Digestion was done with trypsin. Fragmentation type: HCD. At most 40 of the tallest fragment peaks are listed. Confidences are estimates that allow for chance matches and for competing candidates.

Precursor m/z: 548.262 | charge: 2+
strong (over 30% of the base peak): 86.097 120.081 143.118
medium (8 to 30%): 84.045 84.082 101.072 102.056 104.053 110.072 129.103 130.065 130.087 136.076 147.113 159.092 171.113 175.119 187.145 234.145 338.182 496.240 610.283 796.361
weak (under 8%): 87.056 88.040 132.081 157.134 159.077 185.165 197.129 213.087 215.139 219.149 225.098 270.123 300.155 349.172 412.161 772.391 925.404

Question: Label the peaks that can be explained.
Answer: 147.113 -> y_1+ | 234.145 -> y_2+ | 349.172 -> y_3+ | 496.240 -> y_4+ | 610.283 -> y_5+ | 796.361 -> y_6+ | 925.404 -> y_7+ | 171.113 -> b_2+ | 300.155 -> b_3+ | 129.103 -> y_1-H2O+ | 130.087 -> y_1-NH3+ | 143.118 -> a_2+ | 84.045 -> Imm-E-H2O | 84.082 -> Imm-K-NH3 | 86.097 -> Imm-L/I | 87.056 -> Imm-N | 88.040 -> Imm-D | 102.056 -> Imm-E | 120.081 -> Imm-F | 159.092 -> Imm-W

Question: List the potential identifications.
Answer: GLEWNFDSK (very strong)

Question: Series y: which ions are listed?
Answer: y1, y2, y3, y4, y5, y6 and y7.

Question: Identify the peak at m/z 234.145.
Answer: The m/z 234.145 peak is y_2+, meaning the last 2 residues (SK), charge 1+.